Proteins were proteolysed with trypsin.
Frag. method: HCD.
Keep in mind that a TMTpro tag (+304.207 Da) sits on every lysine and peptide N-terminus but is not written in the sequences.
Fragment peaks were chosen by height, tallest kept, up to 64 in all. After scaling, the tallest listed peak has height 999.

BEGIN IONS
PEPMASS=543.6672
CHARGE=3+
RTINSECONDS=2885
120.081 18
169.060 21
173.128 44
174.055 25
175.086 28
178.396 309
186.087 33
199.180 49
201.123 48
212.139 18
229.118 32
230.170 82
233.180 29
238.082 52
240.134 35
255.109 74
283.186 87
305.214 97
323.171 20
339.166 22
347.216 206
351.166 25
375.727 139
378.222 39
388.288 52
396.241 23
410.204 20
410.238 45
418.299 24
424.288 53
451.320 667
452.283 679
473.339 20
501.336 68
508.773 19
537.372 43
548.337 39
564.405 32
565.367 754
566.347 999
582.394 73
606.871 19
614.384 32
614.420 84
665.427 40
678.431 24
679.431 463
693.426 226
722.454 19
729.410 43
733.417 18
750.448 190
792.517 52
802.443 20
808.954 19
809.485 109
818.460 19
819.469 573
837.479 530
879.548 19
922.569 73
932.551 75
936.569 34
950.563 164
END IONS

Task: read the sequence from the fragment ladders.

The 3+ precursor ion, m/z 543.6672, has neutral mass 1627.980 Da.

For the y series, read from the C-terminus and start from water plus a proton (19.018):
y1 451.320: +432.302 = K(+304.21)
y2 566.347: +115.027 = D
y3 679.431: +113.084 = L/I
y4 792.517: +113.086 = L/I
y5 879.548: +87.031 = S
y6 936.569: +57.021 = G
From the last y ion up to MH+: 692.42 = a gap (residues unknown)

b series, read from the N-terminus, beginning at a proton (1.007):
b1 452.283: +451.276 = F with the terminal +304.21
b2 565.367: +113.084 = L/I
b3 693.426: +128.059 = Q
b4 750.448: +57.022 = G
b5 837.479: +87.031 = S
b6 950.563: +113.084 = L/I
(MH+ - H2O) less the final b ion: 660.41 = a gap (residues unknown)

The matched peptide is FIQGSLLDK, calculated mass 1627.979 Da. The ladders do not distinguish L from I.

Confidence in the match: 99%
Fragment matches:
- 451.320: y1
- 566.347: y2
- 679.431: y3
- 792.517: y4
- 879.548: y5
- 936.569: y6
- 452.283: b1
- 565.367: b2
- 693.426: b3
- 750.448: b4
- 837.479: b5
- 950.563: b6
- 548.337: y2-H2O
- 733.417: b4-NH3
- 819.469: b5-H2O
- 932.551: b6-H2O
- 424.288: a1
- 537.372: a2
- 665.427: a3
- 722.454: a4
- 809.485: a5
- 922.569: a6
- 173.128: int SL-CO
- 186.087: int QG
- 201.123: int SL
- 229.118: int LD
- 120.081: Imm-F
- 305.214: whole tag